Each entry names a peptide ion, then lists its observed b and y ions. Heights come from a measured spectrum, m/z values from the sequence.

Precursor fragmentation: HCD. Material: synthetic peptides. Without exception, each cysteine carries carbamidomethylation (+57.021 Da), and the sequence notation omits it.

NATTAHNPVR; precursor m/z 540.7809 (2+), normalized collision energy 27
175.119 / 19 = y1, 186.087 / 45 = b2, 287.135 / 15 = b3, 311.675 / 7 = y5++, 347.193 / 4 = y6++, 371.240 / 37 = y3,
388.183 / 7 = b4, 397.717 / 22 = y7++, 448.241 / 100 = y8++, 459.220 / 7 = b5, 483.759 / 38 = y9++, 485.283 / 43 = y4,
596.279 / 14 = b6, 622.342 / 65 = y5, 693.379 / 45 = y6, 710.322 / 27 = b7, 794.427 / 74 = y7, 895.474 / 78 = y8,
906.443 / 11 = b9

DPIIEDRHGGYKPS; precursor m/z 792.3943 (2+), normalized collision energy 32
203.103 / 100 = y2, 213.087 / 31 = b2, 326.171 / 44 = b3, 331.198 / 14 = y3, 439.255 / 9 = b4, 545.767 / 8 = b10++,
568.298 / 9 = b5, 608.304 / 4 = y6, 627.299 / 12 = b11++, 629.812 / 7 = y11++, 683.325 / 3 = b6, 686.354 / 6 = y12++,
691.347 / 68 = b12++, 734.881 / 69 = y13++, 739.873 / 14 = b13++, 745.363 / 3 = y7, 839.426 / 5 = b7, 901.464 / 11 = y8,
976.485 / 4 = b8, 1016.491 / 9 = y9, 1090.528 / 6 = b10, 1145.533 / 22 = y10, 1253.591 / 12 = b11, 1258.617 / 21 = y11,
1371.702 / 3 = y12, 1381.686 / 25 = b12

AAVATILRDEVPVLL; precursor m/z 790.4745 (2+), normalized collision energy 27
132.102 / 2 = y1, 143.081 / 2 = b2, 242.150 / 11 = b3, 245.186 / 71 = y2, 313.187 / 6 = b4, 344.254 / 2 = y3,
414.235 / 4 = b5, 441.307 / 100 = y4, 520.790 / 11 = b10++, 527.319 / 2 = b6, 540.376 / 4 = y5, 570.325 / 13 = b11++,
618.851 / 17 = b12++, 668.385 / 3 = b13++, 724.927 / 1 = b14++, 796.504 / 2 = b8, 940.546 / 3 = y8, 1040.573 / 18 = b10,
1053.630 / 4 = y9, 1139.642 / 98 = b11, 1166.714 / 2 = y10, 1267.762 / 3 = y11, 1335.763 / 30 = b13, 1338.799 / 2 = y12,
1448.847 / 2 = b14

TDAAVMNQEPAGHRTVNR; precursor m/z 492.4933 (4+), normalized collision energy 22
175.119 / 1 = y1, 217.082 / 15 = b2, 288.119 / 7 = b3, 336.521 / 9 = y9+++, 359.156 / 9 = b4, 420.233 / 2 = y7++,
422.222 / 1 = y11+++, 455.752 / 4 = y8++, 458.225 / 13 = b5, 460.236 / 5 = y12+++, 503.916 / 11 = y13+++, 504.278 / 100 = y9++,
536.939 / 11 = y14+++, 560.618 / 7 = y15+++, 568.800 / 19 = y10++, 584.297 / 19 = y16+++, 589.265 / 5 = b6, 622.639 / 2 = y17+++,
632.829 / 12 = y11++, 689.850 / 13 = y12++, 703.308 / 1 = b7, 755.371 / 12 = y13++, 804.905 / 2 = y14++, 831.367 / 3 = b8

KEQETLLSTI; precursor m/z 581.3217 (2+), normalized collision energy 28
132.102 / 43 = y1, 233.150 / 98 = y2, 258.145 / 3 = b2, 308.650 / 3 = b5++, 320.182 / 25 = y3, 365.193 / 7 = b6++,
386.203 / 5 = b3, 421.735 / 11 = b7++, 433.266 / 4 = y4, 465.251 / 8 = b8++, 515.246 / 8 = b4, 546.350 / 2 = y5,
616.294 / 20 = b5, 729.378 / 83 = b6, 842.462 / 100 = b7, 929.494 / 41 = b8, 1030.542 / 23 = b9

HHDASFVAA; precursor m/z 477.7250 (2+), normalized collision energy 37
161.092 / 77 = y2, 231.098 / 6 = b4++, 260.160 / 2 = y3, 274.614 / 9 = b5++, 275.125 / 67 = b2, 348.148 / 3 = b6++,
390.152 / 14 = b3, 433.201 / 2 = b8++, 461.189 / 23 = b4, 548.221 / 56 = b5, 695.290 / 100 = b6, 794.358 / 23 = b7

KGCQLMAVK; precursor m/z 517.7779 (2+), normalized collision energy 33
147.113 / 100 = y1, 186.124 / 4 = b2, 246.181 / 35 = y2, 294.152 / 11 = b5++, 317.218 / 23 = y3, 359.672 / 9 = b6++,
425.220 / 5 = y7++, 448.259 / 12 = y4, 474.213 / 9 = b4, 561.343 / 9 = y5, 587.297 / 39 = b5, 689.401 / 9 = y6,
718.337 / 37 = b6, 789.375 / 91 = b7, 849.432 / 12 = y7, 888.443 / 42 = b8, 906.454 / 70 = y8

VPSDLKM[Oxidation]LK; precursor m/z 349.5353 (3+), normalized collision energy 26
147.113 / 10 = y1, 197.128 / 1 = b2, 260.197 / 3 = y2, 324.709 / 23 = y5++, 382.223 / 3 = y6++, 399.187 / 4 = b4,
407.232 / 9 = y3, 425.739 / 20 = y7++, 474.265 / 100 = y8++, 535.327 / 11 = y4, 640.366 / 1 = b6, 648.411 / 7 = y5,
763.438 / 12 = y6, 850.470 / 24 = y7